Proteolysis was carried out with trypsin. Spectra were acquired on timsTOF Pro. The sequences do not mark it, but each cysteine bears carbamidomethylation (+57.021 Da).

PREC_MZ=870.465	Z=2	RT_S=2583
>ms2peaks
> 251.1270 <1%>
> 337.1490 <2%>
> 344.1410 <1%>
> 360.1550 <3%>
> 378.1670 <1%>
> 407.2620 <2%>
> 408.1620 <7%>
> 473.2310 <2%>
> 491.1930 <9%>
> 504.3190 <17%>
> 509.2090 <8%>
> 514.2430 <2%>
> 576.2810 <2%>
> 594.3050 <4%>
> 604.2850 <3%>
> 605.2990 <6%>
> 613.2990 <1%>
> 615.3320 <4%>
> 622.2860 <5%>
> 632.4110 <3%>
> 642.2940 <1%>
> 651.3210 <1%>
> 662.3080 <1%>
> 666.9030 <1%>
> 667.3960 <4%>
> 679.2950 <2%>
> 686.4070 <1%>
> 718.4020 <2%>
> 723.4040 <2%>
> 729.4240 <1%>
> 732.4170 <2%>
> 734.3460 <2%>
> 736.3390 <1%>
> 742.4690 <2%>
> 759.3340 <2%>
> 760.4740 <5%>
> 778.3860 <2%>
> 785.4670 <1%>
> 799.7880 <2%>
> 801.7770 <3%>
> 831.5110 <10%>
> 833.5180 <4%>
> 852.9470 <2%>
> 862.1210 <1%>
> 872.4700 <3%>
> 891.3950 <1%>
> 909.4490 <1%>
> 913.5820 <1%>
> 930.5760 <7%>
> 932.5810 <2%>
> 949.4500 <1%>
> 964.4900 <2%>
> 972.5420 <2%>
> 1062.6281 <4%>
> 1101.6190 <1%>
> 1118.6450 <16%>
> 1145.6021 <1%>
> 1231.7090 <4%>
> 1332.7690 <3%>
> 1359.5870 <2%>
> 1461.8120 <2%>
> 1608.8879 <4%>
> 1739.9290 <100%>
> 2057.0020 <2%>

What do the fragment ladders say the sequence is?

In neutral form, the 2+ precursor at m/z 870.465 has a mass of 1738.915 Da.

Here is the y series, read from the C-terminus and starting from water plus a proton (19.018):
y? 407.2620: +388.2442 = a gap that this step does not resolve
y? 504.3190: +97.0570 = P
y? 632.4110: +128.0920 = K
y? 760.4740: +128.0630 = Q
y? 831.5110: +71.0370 = A
y? 930.5760: +99.0650 = V
y? 1118.6450: +188.0690 = a gap, perhaps G + M, or S + T
y? 1332.7690: +214.1240 = a gap, perhaps L/I + T
y? 1461.8120: +129.0430 = E
y? 1608.8879: +147.0759 = F
How far from the last y ion to MH+? 131.03 = M

Take a proton (1.007) as the start and read the b series from the N-terminus:
b? 408.1620: +407.1547 = a gap that this step does not resolve
b? 509.2090: +101.0470 = T
b? 622.2860: +113.0770 = L/I

Reading, N- to C-terminus: MFETL<gap 188.0690>VAQKP<gap 388.2442> (unresolved stretches are given as masses). I and L are not distinguished.

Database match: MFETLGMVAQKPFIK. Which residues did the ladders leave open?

GM accounts for the 188.0690 gap (calc. 188.062).
FIK accounts for the 388.2442 gap (calc. 388.247).
Peptide mass: 1738.915 Da (calculated).

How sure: 99%
Peak identities:
407.2620: y3
504.3190: y4
632.4110: y5
760.4740: y6
831.5110: y7
930.5760: y8
1118.6450: y10
1231.7090: y11
1332.7690: y12
1461.8120: y13
1608.8879: y14
408.1620: b3
509.2090: b4
622.2860: b5
1101.6190: y10-NH3
491.1930: b4-H2O
604.2850: b5-H2O
891.3950: b8-H2O
1739.9290: precursor
360.1550: internal FET-H2O
378.1670: internal FET